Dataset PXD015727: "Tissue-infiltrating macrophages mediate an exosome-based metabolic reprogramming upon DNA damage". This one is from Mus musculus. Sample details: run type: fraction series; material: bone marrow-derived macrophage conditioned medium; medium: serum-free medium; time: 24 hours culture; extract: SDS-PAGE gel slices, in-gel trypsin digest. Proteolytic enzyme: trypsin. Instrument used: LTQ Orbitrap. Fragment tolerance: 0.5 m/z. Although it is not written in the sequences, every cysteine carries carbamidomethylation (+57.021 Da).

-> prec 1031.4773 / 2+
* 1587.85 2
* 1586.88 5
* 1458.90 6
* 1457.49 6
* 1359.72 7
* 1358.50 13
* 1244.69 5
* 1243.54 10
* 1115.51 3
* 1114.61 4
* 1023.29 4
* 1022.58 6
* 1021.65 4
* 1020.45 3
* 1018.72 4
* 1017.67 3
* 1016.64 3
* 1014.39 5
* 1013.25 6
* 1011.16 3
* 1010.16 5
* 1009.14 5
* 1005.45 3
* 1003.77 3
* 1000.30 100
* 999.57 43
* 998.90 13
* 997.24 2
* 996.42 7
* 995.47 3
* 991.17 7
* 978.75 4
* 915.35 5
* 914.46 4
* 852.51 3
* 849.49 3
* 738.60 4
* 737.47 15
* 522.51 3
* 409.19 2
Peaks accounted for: y3 +SFR (409.19) | y4 +L (522.51) | y6 +SK (737.47) | y7 +D (852.51) | y8 +F (999.57) | y9 +D (1114.61) | y10 +E (1243.54) | y11 +D (1358.50) | y13 +EV (1586.88) | y15++ +IQ (914.46) | parent-H2O++ (1022.58) | y6 M+1 (738.60) | y9 M+1 (1115.51) | y10 M+1 (1244.69) | y13 M+1 (1587.85)
Putative IDs:
1) SM[+15.9949]IQEVDEDFDSKLSFR: 99%
Modified residues: oxidation on M2; Calculated mass: 2060.9361 Da; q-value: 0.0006; Order not shown by the fragments: S1-M2, I3-Q4, E5-V6, S12-K13, S15-R17